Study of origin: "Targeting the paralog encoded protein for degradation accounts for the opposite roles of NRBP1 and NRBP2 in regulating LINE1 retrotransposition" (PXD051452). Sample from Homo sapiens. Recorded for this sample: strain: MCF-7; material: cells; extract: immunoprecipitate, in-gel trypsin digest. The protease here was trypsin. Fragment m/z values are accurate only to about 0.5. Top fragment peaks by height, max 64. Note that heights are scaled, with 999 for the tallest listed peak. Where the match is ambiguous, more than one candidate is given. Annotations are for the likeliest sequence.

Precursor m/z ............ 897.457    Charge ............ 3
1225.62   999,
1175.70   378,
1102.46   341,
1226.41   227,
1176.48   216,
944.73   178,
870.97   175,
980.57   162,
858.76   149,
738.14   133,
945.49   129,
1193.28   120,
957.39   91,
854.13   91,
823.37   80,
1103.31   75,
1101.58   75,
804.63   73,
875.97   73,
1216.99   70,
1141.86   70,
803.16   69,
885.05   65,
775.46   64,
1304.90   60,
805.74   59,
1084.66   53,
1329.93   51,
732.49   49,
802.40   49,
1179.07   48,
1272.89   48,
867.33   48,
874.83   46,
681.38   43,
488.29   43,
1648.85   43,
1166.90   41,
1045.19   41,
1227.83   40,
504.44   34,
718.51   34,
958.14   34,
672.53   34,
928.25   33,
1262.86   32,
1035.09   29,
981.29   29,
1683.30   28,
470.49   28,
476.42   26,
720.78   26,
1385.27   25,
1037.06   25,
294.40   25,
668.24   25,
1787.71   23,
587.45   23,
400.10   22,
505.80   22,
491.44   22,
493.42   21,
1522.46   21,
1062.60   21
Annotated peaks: [(476.42, "y4"), (718.51, "y6"), (681.38, "y12++"), (738.14, "y13++"), (858.76, "y15++"), (944.73, "y17++"), (1102.46, "y20++"), (1175.70, "y21++"), (1225.62, "y22++"), (488.29, "b4"), (803.16, "b7"), (1272.89, "b23++"), (957.39, "b9-H2O"), (854.13, "y23-H2O+++ or y23-NH3+++")]
Shortlist:
#1 (+26.02)-SQVM(+15.99)DEATALQLREGLTSIEEVTK (confidence 85%)
#2 none of these (confidence 15%)
PTMs: an acetaldehyde adduct on the N-terminus and oxidation on M4 | Calculated monoisotopic mass: 2689.3480 Da | Matched intensity: 48% | Bond coverage: 10 of 23 | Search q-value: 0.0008 | Taxon: Homo sapiens | Order not shown by the fragments: S1-Q2, D5-A7, T8-A9, L10-Q11, R13-S18, I19-E20, E21-T23